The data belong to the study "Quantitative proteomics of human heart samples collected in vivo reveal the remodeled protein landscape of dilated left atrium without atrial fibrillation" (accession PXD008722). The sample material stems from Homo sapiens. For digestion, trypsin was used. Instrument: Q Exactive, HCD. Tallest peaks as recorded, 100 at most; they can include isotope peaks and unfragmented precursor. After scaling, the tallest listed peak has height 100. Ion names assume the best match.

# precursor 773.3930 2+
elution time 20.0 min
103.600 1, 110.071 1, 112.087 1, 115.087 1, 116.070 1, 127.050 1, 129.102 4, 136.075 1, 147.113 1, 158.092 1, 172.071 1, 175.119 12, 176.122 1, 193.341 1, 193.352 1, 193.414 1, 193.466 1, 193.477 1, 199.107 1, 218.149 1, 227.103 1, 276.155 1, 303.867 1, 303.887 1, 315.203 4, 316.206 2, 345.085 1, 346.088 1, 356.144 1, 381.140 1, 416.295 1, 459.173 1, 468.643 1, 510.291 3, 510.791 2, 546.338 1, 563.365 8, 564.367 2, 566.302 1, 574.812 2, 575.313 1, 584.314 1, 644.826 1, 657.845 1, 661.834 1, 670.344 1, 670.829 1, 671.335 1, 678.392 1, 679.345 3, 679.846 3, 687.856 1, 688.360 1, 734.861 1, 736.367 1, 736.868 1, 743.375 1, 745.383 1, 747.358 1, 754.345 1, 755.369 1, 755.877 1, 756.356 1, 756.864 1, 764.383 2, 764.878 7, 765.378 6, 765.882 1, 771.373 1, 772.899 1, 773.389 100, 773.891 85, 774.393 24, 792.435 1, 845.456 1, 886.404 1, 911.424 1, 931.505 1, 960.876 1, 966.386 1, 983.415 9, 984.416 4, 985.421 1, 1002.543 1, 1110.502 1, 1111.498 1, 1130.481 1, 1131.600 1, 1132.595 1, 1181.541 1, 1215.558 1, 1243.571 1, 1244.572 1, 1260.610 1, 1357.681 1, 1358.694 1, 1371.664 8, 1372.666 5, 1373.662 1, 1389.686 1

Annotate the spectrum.
  175.119 y1 +R
  416.295 y3 +LK
  563.365 y4 +F
  678.392 y5 +D
  792.435 y6 +N
  510.291 y8²⁺ +AR
  574.812 y9²⁺ +E
  687.856 y11²⁺ +PE
  172.071 b2 +GN
  754.345 b7
  983.415 b9 +ND
  1130.481 b10 +F
  1243.571 b11 +L
  1371.664 b12 +K
  158.092 y1-NH3
  546.338 y4-NH3
  931.505 y7-NH3
  1002.543 y8-NH3
  1131.600 y9-NH3
  566.302 y9-NH3²⁺
  1357.681 y11-NH3
  679.345 y11-NH3²⁺
  736.367 y12-NH3²⁺
  381.140 b4-NH3
  966.386 b9-NH3
  764.383 precursor-H2O²⁺
  764.878 precursor-NH3²⁺
  773.389 precursor²⁺
  199.107 internal PE-CO
  227.103 internal PE
  356.144 internal PEE
  112.087 Imm-R-NH3
  176.122 y1 M+1
  510.791 y8²⁺ M+1
  564.367 y4 M+1
  575.313 y9²⁺ M+1
  679.846 y11-NH3²⁺ M+1
  688.360 y11²⁺ M+1
  736.868 y12-NH3²⁺ M+1
  765.378 precursor-NH3²⁺ M+1
  765.882 precursor-NH3²⁺ M+2
  773.891 precursor²⁺ M+1
  774.393 precursor²⁺ M+2
  984.416 b9 M+1
  985.421 b9 M+2
  1132.595 y9-NH3 M+1
  1244.572 b11 M+1
  1358.694 y11-NH3 M+1
  1372.666 b12 M+1
  1373.662 b12 M+2

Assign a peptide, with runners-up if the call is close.
1. GNPEEARNDFLKR, secure, 99%

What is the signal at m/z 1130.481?
The peak at m/z 1130.481 is b10: the first 10 residues (GNPEEARNDF), charge 1+.